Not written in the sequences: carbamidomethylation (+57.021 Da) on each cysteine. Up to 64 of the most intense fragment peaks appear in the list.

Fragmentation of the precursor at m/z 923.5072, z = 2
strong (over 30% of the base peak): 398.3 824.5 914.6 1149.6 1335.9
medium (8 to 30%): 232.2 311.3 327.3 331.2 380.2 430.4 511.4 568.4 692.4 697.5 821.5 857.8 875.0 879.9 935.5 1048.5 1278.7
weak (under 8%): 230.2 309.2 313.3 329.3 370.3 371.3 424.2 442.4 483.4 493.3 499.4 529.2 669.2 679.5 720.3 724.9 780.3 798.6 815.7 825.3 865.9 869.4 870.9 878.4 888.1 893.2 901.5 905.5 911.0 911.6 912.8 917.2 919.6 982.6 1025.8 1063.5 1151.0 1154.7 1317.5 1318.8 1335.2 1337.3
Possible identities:
* PTKALGETLNEYVVVGR 99%
Mods: none
Chemical formula: C82H136N22O26
Calculated monoisotopic mass: 1844.9996 Da
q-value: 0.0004
Species: Caenorhabditis elegans
Measured neutral mass: 1845.000 Da
Stretches of unproven order: Y12-V13, G16-R17
Identified fragments: 232.2 is y2; 331.2 is y3; 430.4 is y4; 692.4 is y6; 821.5 is y7; 935.5 is y8; 1048.5 is y9; 1149.6 is y10; 1278.7 is y11; 1335.9 is y12; 724.9 is y13^2+; 824.5 is y15^2+; 875.0 is y16^2+; 327.3 is b3; 398.3 is b4; 511.4 is b5; 568.4 is b6; 697.5 is b7; 798.6 is b8; 911.6 is b9; 1154.7 is b11; 313.3 is y3-H2O; 309.2 is b3-H2O; 380.2 is b4-H2O; 679.5 is b7-H2O; 370.3 is a4; 483.4 is a5; 914.6 is precursor-H2O^2+

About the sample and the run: The sample under study is from Caenorhabditis elegans. Experimental condition: strain: N2; genotype: wild type; material: whole worms; time: young adult; extract: amyloid enrichment (water-recovered, NaCl-precipitated insoluble fraction). The protease here was trypsin. These are HCD spectra acquired on Orbitrap Fusion Lumos. MS2 resolution: low (0.5 m/z tolerance).